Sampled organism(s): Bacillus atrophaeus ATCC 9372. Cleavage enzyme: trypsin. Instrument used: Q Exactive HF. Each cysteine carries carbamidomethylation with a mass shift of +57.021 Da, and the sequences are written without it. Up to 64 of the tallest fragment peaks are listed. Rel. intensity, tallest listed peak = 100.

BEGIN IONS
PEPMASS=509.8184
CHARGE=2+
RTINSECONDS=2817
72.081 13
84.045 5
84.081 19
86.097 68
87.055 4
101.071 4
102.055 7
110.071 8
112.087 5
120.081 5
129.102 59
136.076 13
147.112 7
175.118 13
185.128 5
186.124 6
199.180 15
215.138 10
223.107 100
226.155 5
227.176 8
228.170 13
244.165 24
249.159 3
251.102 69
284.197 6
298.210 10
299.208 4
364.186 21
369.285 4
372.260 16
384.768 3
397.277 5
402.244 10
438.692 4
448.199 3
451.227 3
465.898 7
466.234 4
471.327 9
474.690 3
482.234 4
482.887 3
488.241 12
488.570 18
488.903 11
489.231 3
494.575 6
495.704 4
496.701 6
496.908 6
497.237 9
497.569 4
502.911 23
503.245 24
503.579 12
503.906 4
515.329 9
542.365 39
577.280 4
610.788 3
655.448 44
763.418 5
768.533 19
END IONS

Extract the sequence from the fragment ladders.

The neutral mass is 1017.622 Da for the 2+ precursor at m/z 509.8184.

Here is the y series, read from the C-terminus and starting from water plus a proton (19.018):
y1 147.112: +128.094 = K
y2 244.165: +97.053 = P
y3 372.260: +128.095 = K
y4 471.327: +99.067 = V
y5 542.365: +71.038 = A
y6 655.448: +113.083 = L/I
y7 768.533: +113.085 = L/I
Remaining mass between the last y ion and MH+: 250.10 = a gap (could be S + Y, in either order)

b ladder as read from the N-terminus, with a proton (1.007) as the base:
b2 251.102: +250.095 = a gap (could be S + Y, in either order)
b3 364.186: +113.084 = L/I

These singly charged ions give only part of the sequence: [gap 250.095]LLAVKPK. L is written for L/I.

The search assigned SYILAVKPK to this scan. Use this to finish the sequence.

SY weighs 250.095, for the gap of 250.095.
Total: 1017.622 Da calculated, 1017.622 Da from the precursor.

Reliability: 0.99
Fragment ions: 223.107: a2; 251.102: b2; 86.097: imm(L/I); 129.102: y1-H2O; 655.448: y6; 542.365: y5; 244.165: y2; 364.186: b3; 768.533: y7; 84.081: imm(K-NH3); 372.260: y3; 199.180: internal IL-CO; 72.081: imm(V); 228.170: internal VK; 136.076: imm(Y); 298.210: internal ILA; 471.327: y4; 227.176: internal IL; 147.112: y1; 284.197: internal LAV; 185.128: internal LA; 397.277: internal ILAV; 226.155: y2-H2O; 299.208: internal AVK; 384.768: y7^2